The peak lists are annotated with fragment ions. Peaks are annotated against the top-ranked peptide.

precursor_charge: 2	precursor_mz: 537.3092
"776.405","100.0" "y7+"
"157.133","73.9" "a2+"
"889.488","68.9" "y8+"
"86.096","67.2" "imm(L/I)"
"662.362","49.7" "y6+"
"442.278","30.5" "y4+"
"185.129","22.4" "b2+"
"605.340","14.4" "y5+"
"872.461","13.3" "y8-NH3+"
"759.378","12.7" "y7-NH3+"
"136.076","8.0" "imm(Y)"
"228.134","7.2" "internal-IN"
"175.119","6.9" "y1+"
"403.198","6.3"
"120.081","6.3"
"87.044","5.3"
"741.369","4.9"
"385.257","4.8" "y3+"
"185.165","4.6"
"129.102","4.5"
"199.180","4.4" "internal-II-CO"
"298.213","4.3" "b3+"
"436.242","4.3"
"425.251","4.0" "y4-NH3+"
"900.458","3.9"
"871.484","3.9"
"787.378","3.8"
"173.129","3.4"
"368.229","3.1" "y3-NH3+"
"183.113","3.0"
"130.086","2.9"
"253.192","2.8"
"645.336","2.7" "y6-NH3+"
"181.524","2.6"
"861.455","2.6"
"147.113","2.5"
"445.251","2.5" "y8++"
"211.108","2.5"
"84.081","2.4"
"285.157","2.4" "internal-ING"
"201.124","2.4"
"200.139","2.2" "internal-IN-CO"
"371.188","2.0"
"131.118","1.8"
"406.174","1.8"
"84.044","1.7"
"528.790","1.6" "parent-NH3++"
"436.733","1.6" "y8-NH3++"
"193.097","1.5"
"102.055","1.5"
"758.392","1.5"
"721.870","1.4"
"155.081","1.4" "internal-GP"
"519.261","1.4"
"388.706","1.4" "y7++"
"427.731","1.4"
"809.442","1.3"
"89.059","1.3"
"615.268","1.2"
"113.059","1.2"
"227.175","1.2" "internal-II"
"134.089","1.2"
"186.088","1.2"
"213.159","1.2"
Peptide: AIINGYGPLR (confident)
Molecular formula: C49H80N14O13
Calculated monoisotopic mass: 1072.6029 Da
Mass error: +0.9 ppm
Share of listed intensity explained: 84%
Backbone bonds with an ion: 7 of 9
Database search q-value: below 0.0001
Source protein: Omega-6 fatty acid desaturase (KIW84_040250, A0A9D4X867)
Location: 338-347
Species: Pisum sativum
Order not shown by the fragments: A1-I2, P8-L9

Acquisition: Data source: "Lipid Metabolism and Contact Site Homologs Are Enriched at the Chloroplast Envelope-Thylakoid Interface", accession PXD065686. Taxon: Lathyrus oleraceus. Sample details: material: chloroplast membrane fraction; extract: sucrose gradient membrane fraction, in-gel tryptic digest. Peptides were produced with trypsin as the protease. What were the spectra measured on? Orbitrap Eclipse.